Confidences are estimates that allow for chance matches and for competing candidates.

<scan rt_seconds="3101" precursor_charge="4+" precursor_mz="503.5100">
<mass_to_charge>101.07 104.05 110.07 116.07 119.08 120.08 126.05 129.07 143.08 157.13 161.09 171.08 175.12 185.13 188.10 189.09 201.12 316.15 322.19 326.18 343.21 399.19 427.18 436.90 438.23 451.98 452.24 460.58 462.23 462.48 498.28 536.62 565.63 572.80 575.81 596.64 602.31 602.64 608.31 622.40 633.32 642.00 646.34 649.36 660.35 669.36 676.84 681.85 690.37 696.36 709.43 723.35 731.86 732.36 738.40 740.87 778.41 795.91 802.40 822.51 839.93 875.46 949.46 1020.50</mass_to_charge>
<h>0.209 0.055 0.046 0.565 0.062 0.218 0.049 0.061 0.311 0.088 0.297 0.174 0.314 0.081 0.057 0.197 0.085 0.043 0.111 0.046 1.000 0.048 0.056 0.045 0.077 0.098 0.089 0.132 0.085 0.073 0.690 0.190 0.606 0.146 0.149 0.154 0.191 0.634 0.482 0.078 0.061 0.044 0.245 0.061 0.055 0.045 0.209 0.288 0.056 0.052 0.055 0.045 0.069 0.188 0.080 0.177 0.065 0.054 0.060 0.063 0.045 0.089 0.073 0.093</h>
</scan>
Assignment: STQSDLAFFRFPRDPAR 90%
Modifications: none
Precursor mass error: +1.9 ppm
Explained intensity: 55%
Measured neutral mass: 2010.011 Da
Ions assigned:
mz,ion
101.07,imm Q
120.08,imm F
157.13,int. LA-CO
161.09,a2
171.08,b2-H2O
175.12,y1
185.13,int. LA
189.09,b2
316.15,int. SDL
326.18,y3-NH3
343.21,y3
436.90,y10^3
460.58,y11^3
498.28,y12^3
536.62,y13^3
565.63,y14^3
572.80,y9-NH3^2
608.31,y15^3
642.00,y16^3
646.34,y10-NH3^2
681.85,y11-NH3^2
690.37,y11^2
738.40,y12-NH3^2
795.91,y13-NH3^2

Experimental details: The sample material stems from Homo sapiens. Conditions of this sample: strain: HEK293; material: cells; extract: total proteome; method: SILAC labelling; fraction: 11. Digestion protease: trypsin. Frag. method: HCD.